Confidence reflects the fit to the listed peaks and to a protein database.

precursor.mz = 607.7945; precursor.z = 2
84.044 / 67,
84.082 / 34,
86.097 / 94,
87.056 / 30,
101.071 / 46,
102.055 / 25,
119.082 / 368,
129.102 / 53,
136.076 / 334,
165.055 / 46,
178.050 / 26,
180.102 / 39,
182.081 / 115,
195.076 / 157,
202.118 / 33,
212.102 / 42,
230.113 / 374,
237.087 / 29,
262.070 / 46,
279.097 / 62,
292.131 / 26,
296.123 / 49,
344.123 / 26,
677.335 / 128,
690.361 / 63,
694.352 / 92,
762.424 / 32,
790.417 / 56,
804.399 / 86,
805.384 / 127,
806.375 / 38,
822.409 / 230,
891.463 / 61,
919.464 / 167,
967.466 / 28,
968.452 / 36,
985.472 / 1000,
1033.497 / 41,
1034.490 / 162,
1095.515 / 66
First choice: TQYQRIENY
How sure: secure, 99%
Lower-ranked matches: -
Mods: none
Chemical formula: C53H79N15O18
Calculated monoisotopic mass: 1213.5728 Da
Precursor error: +1.4 ppm
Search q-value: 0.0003
Protein match: Serine-protein kinase ATM (ATM, Q13315)
Protein positions: 2396-2404
Neutral mass: 1213.574 Da
Identified fragments:
84.044 / 67 Imm-E-H2O,
84.082 / 34 n/a,
86.097 / 94 Imm-L/I,
87.056 / 30 Imm-N,
101.071 / 46 Imm-Q,
102.055 / 25 Imm-E,
119.082 / 368 n/a,
129.102 / 53 n/a,
136.076 / 334 Imm-Y,
165.055 / 46 n/a,
178.050 / 26 n/a,
180.102 / 39 n/a,
182.081 / 115 y1,
195.076 / 157 n/a,
202.118 / 33 a2,
212.102 / 42 b2-H2O,
230.113 / 374 b2,
237.087 / 29 n/a,
262.070 / 46 n/a,
279.097 / 62 y2-NH3,
292.131 / 26 internal QY,
296.123 / 49 y2,
344.123 / 26 n/a,
677.335 / 128 b5,
690.361 / 63 n/a,
694.352 / 92 y5,
762.424 / 32 a6,
790.417 / 56 b6,
804.399 / 86 y6-H2O,
805.384 / 127 y6-NH3,
806.375 / 38 n/a,
822.409 / 230 y6,
891.463 / 61 a7,
919.464 / 167 b7,
967.466 / 28 y7-H2O,
968.452 / 36 y7-NH3,
985.472 / 1000 y7,
1033.497 / 41 b8,
1034.490 / 162 n/a,
1095.515 / 66 y8-H2O

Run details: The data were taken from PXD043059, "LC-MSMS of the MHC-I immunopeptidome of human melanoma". The sample derives from Homo sapiens. Sample conditions: extract: MHC class I immunoprecipitated peptides. These are peptides measured without any protease digest. Measurements were performed with orbitrap as the instrument.